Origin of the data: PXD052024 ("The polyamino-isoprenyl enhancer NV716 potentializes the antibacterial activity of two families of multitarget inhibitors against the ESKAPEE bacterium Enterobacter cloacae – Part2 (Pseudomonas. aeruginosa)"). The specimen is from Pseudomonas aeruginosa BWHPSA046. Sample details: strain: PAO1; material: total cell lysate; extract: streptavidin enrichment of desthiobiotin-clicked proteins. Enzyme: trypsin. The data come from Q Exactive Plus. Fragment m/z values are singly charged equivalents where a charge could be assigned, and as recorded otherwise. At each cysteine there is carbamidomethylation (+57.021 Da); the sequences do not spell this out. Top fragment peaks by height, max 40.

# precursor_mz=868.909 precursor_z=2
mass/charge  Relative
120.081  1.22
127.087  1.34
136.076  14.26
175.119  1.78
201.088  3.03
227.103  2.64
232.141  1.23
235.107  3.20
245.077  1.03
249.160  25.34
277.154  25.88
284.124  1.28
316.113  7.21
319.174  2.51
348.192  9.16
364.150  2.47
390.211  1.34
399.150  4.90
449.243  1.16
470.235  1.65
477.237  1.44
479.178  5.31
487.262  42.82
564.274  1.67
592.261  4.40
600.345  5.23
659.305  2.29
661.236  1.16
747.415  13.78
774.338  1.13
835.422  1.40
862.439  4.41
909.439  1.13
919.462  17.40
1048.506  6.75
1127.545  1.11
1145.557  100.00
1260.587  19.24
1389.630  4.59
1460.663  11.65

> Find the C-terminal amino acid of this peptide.
R, arginine.

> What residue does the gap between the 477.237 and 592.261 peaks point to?
The interval measures 115.024 and matches aspartate (D), residue mass 115.027.

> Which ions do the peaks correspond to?
175.119: y1 +R, 232.141: y2 +G, 319.174: y3 +S, 390.211: y4 +A, 487.262: y5 +P, 600.345: y6 +L, 747.415: y7 +F, 862.439: y8 +D, 919.462: y9 +G, 1048.506: y10 +E, 1145.557: y11 +P, 1260.587: y12 +D, 1389.630: y13 +E, 1460.663: y14 +A, 277.154: b2 +LY, 348.192: b3 +A, 477.237: b4 +E, 592.261: b5 +D, 470.235: y5-NH3, 1127.545: y11-H2O, 564.274: y11-H2O 2+, 249.160: a2, 201.088: int. AE, 227.103: int. PE, 235.107: int. YA, 245.077: int. ED, 284.124: int. PEG, 316.113: int. AED, 364.150: int. YAE, 399.150: int. DPEG, 479.178: int. YAED, 659.305: int. PEGDFL, 120.081: Imm-F, 136.076: Imm-Y

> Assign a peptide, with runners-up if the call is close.
LYAEDPEGDFLPASGR
Confidence: firm

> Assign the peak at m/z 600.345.
For m/z 600.345, the assignment is y6: the last 6 residues (LPASGR), charge 1+.

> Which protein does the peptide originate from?
Biotin carboxylase (GNQ20_21650, A0A6A9K510), residues 345 to 360; it is shared, with other genes numbering 1.